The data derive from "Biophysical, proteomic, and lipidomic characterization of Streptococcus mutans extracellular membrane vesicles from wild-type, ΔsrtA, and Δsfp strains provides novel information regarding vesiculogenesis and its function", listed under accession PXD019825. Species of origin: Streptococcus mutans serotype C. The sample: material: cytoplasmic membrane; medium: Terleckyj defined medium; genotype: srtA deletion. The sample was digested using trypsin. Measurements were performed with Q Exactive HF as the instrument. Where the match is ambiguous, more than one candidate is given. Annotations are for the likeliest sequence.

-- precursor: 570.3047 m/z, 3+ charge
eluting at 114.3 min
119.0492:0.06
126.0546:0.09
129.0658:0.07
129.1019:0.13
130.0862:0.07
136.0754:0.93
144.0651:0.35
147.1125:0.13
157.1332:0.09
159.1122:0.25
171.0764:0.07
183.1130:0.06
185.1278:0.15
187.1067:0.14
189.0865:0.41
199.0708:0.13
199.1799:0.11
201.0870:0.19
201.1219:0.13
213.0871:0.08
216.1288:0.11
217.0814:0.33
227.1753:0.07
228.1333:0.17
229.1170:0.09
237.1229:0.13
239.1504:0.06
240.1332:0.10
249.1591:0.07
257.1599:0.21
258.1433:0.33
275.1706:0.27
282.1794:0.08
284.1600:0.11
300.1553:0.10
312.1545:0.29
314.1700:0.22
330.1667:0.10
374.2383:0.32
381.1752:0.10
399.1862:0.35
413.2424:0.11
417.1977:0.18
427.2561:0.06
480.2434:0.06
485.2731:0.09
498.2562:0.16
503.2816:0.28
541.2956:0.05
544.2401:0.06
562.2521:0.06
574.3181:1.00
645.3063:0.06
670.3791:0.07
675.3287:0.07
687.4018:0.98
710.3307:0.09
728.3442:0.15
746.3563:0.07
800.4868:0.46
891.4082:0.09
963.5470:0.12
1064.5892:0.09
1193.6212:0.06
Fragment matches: y1 +K = 147.1125, y2 +Q = 275.1706, y3 +V = 374.2383, y4 +E = 503.2816, y5 +A = 574.3181, y6 +L = 687.4018, y7 +L = 800.4868, y8 +Y = 963.5470, y9 +T = 1064.5892, b2 +DT = 217.0814, b3 +L = 330.1667, b4 +S = 417.1977, b6 +VE = 645.3063, b7 +T = 746.3563, y1-H2O = 129.1019, y1-NH3 = 130.0862, y2-H2O = 257.1599, y2-NH3 = 258.1433, y4-H2O = 485.2731, y6-NH3 = 670.3791, b2-H2O = 199.0708, b3-H2O = 312.1545, b4-H2O = 399.1862, b5-H2O = 498.2562, b7-H2O = 728.3442, b8-H2O = 891.4082, a2 = 189.0865, int LA-CO = 157.1332, int SV-CO = 159.1122, int LS-H2O = 183.1130, int LA = 185.1278, int SV = 187.1067, int LL-CO = 199.1799, int AE = 201.0870, int LS = 201.1219, int LL = 227.1753, int VQ = 228.1333, int VE = 229.1170, int AEV = 300.1553, int LAE = 314.1700, int LLAE = 427.2561, imm(Y) = 136.0754
Rank 1: DTLSVETYLLAEVQK
Confidence: firm, 99%
Calculated monoisotopic mass: 1707.8931 Da
Precursor error: -0.5 ppm
Matched intensity: 83%
Backbone bonds with an ion: 12 of 14
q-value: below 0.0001